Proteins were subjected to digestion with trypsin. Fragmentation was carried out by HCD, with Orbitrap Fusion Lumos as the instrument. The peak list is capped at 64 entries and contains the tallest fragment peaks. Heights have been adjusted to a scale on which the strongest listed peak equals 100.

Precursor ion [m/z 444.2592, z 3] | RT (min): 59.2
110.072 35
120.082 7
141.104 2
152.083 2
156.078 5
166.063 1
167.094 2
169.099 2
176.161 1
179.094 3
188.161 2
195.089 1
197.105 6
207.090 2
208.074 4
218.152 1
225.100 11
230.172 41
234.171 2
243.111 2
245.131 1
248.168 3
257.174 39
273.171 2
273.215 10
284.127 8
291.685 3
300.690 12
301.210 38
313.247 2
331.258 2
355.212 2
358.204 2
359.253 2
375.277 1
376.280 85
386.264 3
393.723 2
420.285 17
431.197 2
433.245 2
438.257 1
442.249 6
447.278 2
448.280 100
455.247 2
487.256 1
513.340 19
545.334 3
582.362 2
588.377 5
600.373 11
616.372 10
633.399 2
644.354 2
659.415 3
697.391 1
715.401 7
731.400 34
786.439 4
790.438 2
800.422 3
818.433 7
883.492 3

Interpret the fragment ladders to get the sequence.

The precursor ion (m/z 444.2592, charge 3+) has a neutral mass of 1329.756 Da.

Beginning at water plus a proton (19.018), read the y ions from the C-terminus:
y1 376.280: +357.262 = K(+229.16)
y2 513.340: +137.060 = H
y3 600.373: +87.033 = S
y4 715.401: +115.028 = D
y5 786.439: +71.038 = A
y6 883.492: +97.053 = P
Last y ion to MH+: 447.27 = perhaps A + F, after taking off the terminal +229.16 (order unknown)

Starting from a proton (1.007), the b series reads from the N-terminus:
b1 301.210: +300.203 = A with the terminal +229.16
b2 448.280: +147.070 = F
b3 545.334: +97.054 = P
b4 616.372: +71.038 = A
b5 731.400: +115.028 = D
b6 818.433: +87.033 = S
What remains between the final b ion and the whole peptide (MH+, less water)? 494.32 = perhaps H + K(+229.16) (order unknown)

Matched peptide: (tmt)-AFPADSHK(tmt). Calculated mass: 1329.745 Da.

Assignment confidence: 99%
Interpreted peaks: 110.072 H immonium, 120.082 F immonium, 141.104 internal PA-CO, 169.099 internal PA, 197.105 internal SH-CO, 207.090 internal SH-H2O, 225.100 internal SH, 230.172 cleaved tag, 245.131 internal FP, 257.174 y2^2, 273.215 a1, 284.127 internal PAD, 291.685 y3-H2O^2, 300.690 y3^2, 301.210 b1, 358.204 y4^2, 359.253 y1-NH3, 376.280 y1, 393.723 y5^2, 420.285 a2, 431.197 internal FPAD, 433.245 y6-H2O^2, 438.257 p-H2O^3, 442.249 y6^2, 448.280 b2, 513.340 y2, 545.334 b3, 582.362 y3-H2O, 588.377 a4, 600.373 y3, 616.372 b4, 697.391 y4-H2O, 715.401 y4, 731.400 b5, 786.439 y5, 790.438 a6, 800.422 b6-H2O, 818.433 b6, 883.492 y6